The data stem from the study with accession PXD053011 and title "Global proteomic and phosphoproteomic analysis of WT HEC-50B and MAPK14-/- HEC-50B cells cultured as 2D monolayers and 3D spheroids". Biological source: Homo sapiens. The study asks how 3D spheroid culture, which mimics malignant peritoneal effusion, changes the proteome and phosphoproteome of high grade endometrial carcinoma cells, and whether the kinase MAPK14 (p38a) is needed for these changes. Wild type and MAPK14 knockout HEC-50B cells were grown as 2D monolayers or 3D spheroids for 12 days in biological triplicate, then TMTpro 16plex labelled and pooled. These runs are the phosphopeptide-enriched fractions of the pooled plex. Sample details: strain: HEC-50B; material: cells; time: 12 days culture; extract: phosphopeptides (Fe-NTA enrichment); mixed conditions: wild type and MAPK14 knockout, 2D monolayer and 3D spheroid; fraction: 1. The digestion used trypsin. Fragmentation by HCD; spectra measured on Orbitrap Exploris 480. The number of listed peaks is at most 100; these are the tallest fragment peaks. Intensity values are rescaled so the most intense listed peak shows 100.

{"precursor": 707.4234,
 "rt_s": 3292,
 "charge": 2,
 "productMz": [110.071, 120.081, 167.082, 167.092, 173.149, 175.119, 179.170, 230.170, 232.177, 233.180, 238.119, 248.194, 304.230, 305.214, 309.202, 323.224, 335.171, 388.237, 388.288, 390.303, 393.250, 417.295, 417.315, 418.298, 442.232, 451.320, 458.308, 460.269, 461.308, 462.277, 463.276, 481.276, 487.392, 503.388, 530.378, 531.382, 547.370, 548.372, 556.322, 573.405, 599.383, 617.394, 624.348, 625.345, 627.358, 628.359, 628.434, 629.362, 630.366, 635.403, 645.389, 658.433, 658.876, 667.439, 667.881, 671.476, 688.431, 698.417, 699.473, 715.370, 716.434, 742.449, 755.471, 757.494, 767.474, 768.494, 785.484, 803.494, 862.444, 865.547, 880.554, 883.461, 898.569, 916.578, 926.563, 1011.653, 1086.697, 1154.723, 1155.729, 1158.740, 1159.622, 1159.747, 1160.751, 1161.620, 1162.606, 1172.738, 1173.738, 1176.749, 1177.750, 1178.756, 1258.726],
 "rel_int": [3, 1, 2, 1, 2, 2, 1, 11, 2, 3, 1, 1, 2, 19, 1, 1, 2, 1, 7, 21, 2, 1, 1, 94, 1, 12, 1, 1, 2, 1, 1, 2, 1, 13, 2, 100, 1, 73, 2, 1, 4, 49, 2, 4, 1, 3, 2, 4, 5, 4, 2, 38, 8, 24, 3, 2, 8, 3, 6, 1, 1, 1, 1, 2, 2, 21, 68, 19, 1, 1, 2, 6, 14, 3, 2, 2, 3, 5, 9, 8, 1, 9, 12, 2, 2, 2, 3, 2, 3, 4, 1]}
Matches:
1. [+304.2071]-LIPAS[+79.9663]PK[+304.2071] [very strong, 99%]
Molecular formula: C50[13C]14H111N10[15N]4O18P
Calculated mass: 1412.8289 Da
Precursor error: +2.3 ppm
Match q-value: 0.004
Source protein: FH1/FH2 domain-containing protein 1 (FHOD1, Q9Y613)
Taxon: Homo sapiens
Specificity: one end was not made by the enzyme
Order taken from the database: none
Peak annotations:
305.214 tag ion
390.303 a1
393.250 y5-H3PO4 2+
418.298 b1
442.232 y5 2+
451.320 y1
503.388 a2
531.382 b2
548.372 y2
617.394 y3-H3PO4
628.434 b3
658.433 prec-H3PO4 2+
671.476 a4
688.431 y4-H3PO4
698.417 prec-H2O 2+
699.473 b4
715.370 y3
768.494 b5-H3PO4
785.484 y5-H3PO4
865.547 b6-H3PO4
883.461 y5
898.569 y6-H3PO4